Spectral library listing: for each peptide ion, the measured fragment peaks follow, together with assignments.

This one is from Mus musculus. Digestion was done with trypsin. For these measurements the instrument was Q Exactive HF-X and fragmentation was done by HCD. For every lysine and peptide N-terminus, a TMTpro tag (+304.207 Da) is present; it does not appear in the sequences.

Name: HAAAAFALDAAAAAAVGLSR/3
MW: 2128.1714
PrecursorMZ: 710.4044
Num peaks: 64
110.0722 347 H immonium
120.0817 524 F immonium
136.0767 184
175.1201 311 y1
214.1201 124 int(AAA)
230.1717 69
233.1811 78
233.1888 107
235.1204 72
248.1254 131
257.1628 175 b2²⁺
282.1469 65
292.6819 181 b3²⁺
302.3244 99
302.3375 105
305.2219 88
306.1469 116
323.2334 99
328.2010 640 b4²⁺
329.1471 102 int(DAAA)
333.2112 107
339.1680 63
363.7195 999 b5²⁺
384.2626 85
404.2872 172
423.2567 213
437.2545 339 b6²⁺
442.2780 171 b1
451.3262 438
468.2811 75
472.7727 308 b7²⁺
513.3204 65 b2
555.3635 83
557.7980 131
564.4097 178
579.3875 108
584.3557 83 b3
586.8295 314 b9²⁺
602.3668 135 y6
622.3483 86 b10²⁺
655.3941 130 b4
661.8642 184
669.4312 118
670.3546 124
673.4028 154 y7
679.4383 122
726.4328 130 b5
744.4402 176 y8
747.4279 65
815.4769 250 y9
855.3646 78
856.3683 122
873.5025 112 b6
876.4678 104
879.4716 101
886.5158 208 y10
957.5530 190 y11
989.5590 64
1072.5806 121 y12
1257.6259 65
1257.7271 78
1258.6202 86
1258.7173 161
1261.6354 92
Posterior probability: 99%

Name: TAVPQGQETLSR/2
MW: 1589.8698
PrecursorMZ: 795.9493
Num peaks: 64
110.0722 242
112.0879 31 R-NH3 immonium
112.8341 29
136.0766 52
147.1137 29
158.8586 45
158.9695 29
168.1395 26
175.1201 137 y1
185.1660 277
226.1202 51
230.1716 53
233.1808 66
233.1884 27
245.1259 45 y2-NH3
249.0997 28
258.1101 27
262.1525 29 y2
271.6741 55
285.6721 71
305.2172 56 intact tag
326.1733 50
341.2569 58
375.2374 35 y3
384.7042 41
406.2652 132 b1
411.2010 53 int(PQGQ)
416.7044 26
425.2421 26
433.2770 175
449.3080 28 a2
451.3241 44
459.2927 37 b2-H2O
476.2852 142 y4
477.3041 293 b2
540.2450 55 int(PQGQE)
548.3776 98 a3
570.3372 64
576.3733 433 b3
623.2819 33
773.9360 50
786.9445 63 precursor-H2O²⁺
790.4099 86 y7
800.4199 60
801.4847 48 b5
955.4891 35
997.5139 38 y9-H2O
998.4970 92 y9-NH3
1015.5228 699 y9
1114.5925 97 y10
1185.6301 186 y11
1286.6771 83
1358.7139 67
1361.7251 55
1385.7281 53
1411.7334 91
1412.7273 158
1414.7511 30
1415.7351 80
1428.7527 355
1429.7500 999
1432.7603 418
1457.7434 32
1459.7463 37
Posterior probability: 99%

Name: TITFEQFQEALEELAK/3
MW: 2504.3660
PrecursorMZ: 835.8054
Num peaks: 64
110.0723 48
120.0817 639 F immonium
120.0848 48
136.0766 82
157.1346 57 int(AL-CO)
165.1032 69
185.1298 82 int(AL)
201.0888 46 int(EA)
230.1150 45 int(EQ-CO)
233.1883 83
234.1851 76
240.0994 108 int(EQ-H2O)
241.0836 119 int(EE-H2O)
243.1357 112 int(LE)
258.1100 378 int(EQ)
259.0944 105 int(EE)
276.1360 319 int(QF)
277.1202 129 int(FE)
302.3236 63
302.3373 135
329.1479 122 int(QEA)
354.1685 76 int(LEE-H2O)
372.1794 108 int(LEE)
375.2343 135
378.1681 46 int(TFE)
384.2396 57
387.1680 50 int(FEQ-H2O)
388.1533 83
404.1954 51 int(QFQ)
405.1790 242 int(FEQ)
406.2697 101 b1
448.7603 260
450.3248 61
451.3277 709 y1
512.7901 123
516.2130 58
519.3549 237 b2
521.3618 62
522.3655 969 y2
577.3197 88
586.3248 214
602.3929 91 b3-H2O
620.4019 387 b3
635.4493 346 y3
650.3555 45
705.8690 47
714.8768 464
749.4638 54 b4-H2O
764.4925 210 y4
767.4714 478 b4
893.5380 198 y5
896.5143 534 b5
913.5417 54
996.5781 77 a6
1006.5605 90 b6-H2O
1006.6242 70 y6
1023.5694 79
1024.5747 999 b6
1077.6566 81 y7
1171.6426 452 b7
1188.6659 46
1299.6989 77 b8
1428.7444 59 b9
1499.7755 96 b10
Posterior probability: 99%

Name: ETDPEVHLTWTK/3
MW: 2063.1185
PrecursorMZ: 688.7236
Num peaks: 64
110.0722 999 H immonium
120.0817 23
136.0765 24
159.0926 39 W immonium
166.0622 27
175.1201 40
199.1090 27 int(PE-CO)
209.1409 33 int(VH-CO)
223.1566 79 int(HL-CO)
227.1040 81 int(PE)
230.1717 21
233.1814 28
233.1882 38
234.1849 66
237.1360 72 int(VH)
251.1517 133 int(HL)
290.1628 30
305.2242 38
316.1789 18
323.2289 29
326.1729 34 int(PEV)
334.1895 18 int(HLT-H2O)
350.2209 29 int(VHL)
352.1998 29 int(HLT)
360.2010 31
374.2000 29
388.2957 19
394.1743 23
434.2650 71 b1
435.2376 31
445.2223 18
451.3276 173 y1
463.2325 56 int(PEVH)
535.3148 36 b2
545.3280 23 y6²⁺
548.3224 22
552.3763 229 y2
556.7866 124 b7²⁺
573.3042 18
573.8061 25
576.3181 38 int(PEVHL)
613.3284 23 b8²⁺
617.4009 27
632.3279 19 b3-H2O
649.3375 41
650.3403 629 b3
654.8469 25 b9-H2O²⁺
659.3546 21
677.3651 28 int(PEVHLT)
738.4561 163 y3
747.3942 19 b4
821.4943 25 y4-H2O
838.5020 19
839.5046 258 y4
848.4420 49 a5
875.4341 24
876.4370 403 b5
947.5117 71 a6
952.0169 19
952.5882 87 y5
974.5025 20
975.5058 318 b6
1089.6492 27 y6
1214.6979 37
Posterior probability: 99%

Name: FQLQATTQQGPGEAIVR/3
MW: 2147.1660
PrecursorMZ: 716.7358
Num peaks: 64
110.0722 240
119.0824 54
120.0817 71 F immonium
155.0824 82 int(GP)
158.0933 39 y1-NH3
173.0931 39 int(AT)
175.1200 316 y1
185.0932 141
212.1042 66 int(GPG)
230.1149 104 int(TQ)
238.1199 59
239.1152 63
240.0992 61
242.1513 125 int(QL)
256.1306 41
257.1258 52 int(QQ)
257.1622 55 y2-NH3
274.1889 116 y2
283.1417 59 int(QGP)
284.1258 114 int(PGE)
290.6782 174
305.2223 42
313.1525 40
323.1371 51
341.1475 60 int(GPGE)
347.2205 167
355.1633 127 int(PGEA)
355.7337 46
371.2184 56 y7²⁺
387.2737 76 y3
404.2912 46
411.2502 70
424.2946 50 a1
442.2766 116
446.7687 102
451.3265 51
452.2901 317 b1
458.3112 263 y4
469.3167 96
538.8124 53
552.3531 63 a2
555.3623 51
580.3487 999 b2
587.3547 47 y5
604.3710 88
644.3765 105 y6
665.4387 93 a3
693.4336 515 b3
710.4612 60
741.4299 386 y7
781.4251 59 y8-NH3
793.4982 55 a4
798.4516 779 y8
821.4928 375 b4
892.5307 196 b5
908.5003 62 y9-H2O
909.4846 155 y9-NH3
926.5110 262 y9
993.5806 57 b6
1037.5449 114 y10-NH3
1054.5704 141 y10
1155.6190 119 y11
1256.6681 65 y12
1327.7054 47 y13
Posterior probability: 99%